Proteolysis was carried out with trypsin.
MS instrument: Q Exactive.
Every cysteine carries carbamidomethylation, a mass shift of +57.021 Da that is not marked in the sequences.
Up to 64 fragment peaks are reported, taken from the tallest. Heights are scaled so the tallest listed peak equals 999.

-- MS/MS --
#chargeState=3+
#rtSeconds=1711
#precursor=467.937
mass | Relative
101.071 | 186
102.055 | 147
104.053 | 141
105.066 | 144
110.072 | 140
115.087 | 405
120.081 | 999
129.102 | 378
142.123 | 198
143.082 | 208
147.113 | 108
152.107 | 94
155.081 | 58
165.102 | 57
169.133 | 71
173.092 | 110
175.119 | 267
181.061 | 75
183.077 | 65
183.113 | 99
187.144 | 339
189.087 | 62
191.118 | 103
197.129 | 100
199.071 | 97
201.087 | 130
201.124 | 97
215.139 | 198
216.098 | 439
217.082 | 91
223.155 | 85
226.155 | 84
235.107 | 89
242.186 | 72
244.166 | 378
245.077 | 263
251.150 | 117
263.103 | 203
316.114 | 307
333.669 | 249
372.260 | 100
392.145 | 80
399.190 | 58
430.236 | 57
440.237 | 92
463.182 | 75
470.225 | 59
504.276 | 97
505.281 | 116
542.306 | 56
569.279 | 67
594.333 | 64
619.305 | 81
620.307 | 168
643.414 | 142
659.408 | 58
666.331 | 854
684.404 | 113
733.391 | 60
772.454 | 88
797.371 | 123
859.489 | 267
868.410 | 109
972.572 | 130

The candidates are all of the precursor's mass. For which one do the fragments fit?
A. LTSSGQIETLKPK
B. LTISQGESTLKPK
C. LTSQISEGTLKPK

Selected: C, LTSQISEGTLKPK. Matched b and y ions stand at 5 for A, 6 for B and 9 for C.

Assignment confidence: 0.99
Ion assignments: imm(Q) at 101.07, imm(E) at 102.06, y1-H2O at 129.10, y1 at 147.11, a2 at 187.14, b2-H2O at 197.13, b2 at 215.14, y2-H2O at 226.16, y2 at 244.17, y3 at 372.26, y10-NH3++ at 542.31, y11++ at 594.33, y6 at 643.41, y7 at 772.45, y8 at 859.49, y9 at 972.57